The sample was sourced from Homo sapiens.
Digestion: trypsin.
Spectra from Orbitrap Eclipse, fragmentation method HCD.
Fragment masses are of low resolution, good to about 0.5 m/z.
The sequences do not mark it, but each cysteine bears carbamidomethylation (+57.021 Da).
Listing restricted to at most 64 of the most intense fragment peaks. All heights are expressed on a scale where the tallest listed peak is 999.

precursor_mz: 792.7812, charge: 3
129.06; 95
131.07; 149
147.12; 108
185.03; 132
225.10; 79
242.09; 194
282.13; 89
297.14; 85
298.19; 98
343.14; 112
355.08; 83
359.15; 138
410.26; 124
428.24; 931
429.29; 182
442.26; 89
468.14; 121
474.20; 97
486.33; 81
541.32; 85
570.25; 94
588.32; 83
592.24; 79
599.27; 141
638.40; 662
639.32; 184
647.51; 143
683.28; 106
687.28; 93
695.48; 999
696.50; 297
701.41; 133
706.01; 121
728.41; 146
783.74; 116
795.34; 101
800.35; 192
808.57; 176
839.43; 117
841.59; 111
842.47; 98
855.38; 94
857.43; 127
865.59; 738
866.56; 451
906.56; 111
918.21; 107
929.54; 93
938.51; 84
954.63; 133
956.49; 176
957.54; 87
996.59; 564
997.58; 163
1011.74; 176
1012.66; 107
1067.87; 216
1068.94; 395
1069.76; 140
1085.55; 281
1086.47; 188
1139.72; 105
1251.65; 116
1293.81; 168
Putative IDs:
1. ELRTVNCLLVGAIAIPHCVLK | 0.45
2. LQLNGNLQLELAQVLAQERPK selected as M+1 | 0.05
More than one peptide fits the precursor and some of the fragments.
Observed mass: 2375.322 Da
Peaks accounted for (first sequence): 695.48 -> b6-H2O or y13 2+; 638.40 -> y5-H2O; 1067.87 -> y19 2+; 639.32 -> y5-H2O isotope; 599.27 -> b5; 359.15 -> y3; 147.12 -> y1; 129.06 -> y1-H2O; 855.38 -> b7-H2O; 929.54 -> b17 2+; 225.10 -> b2-H2O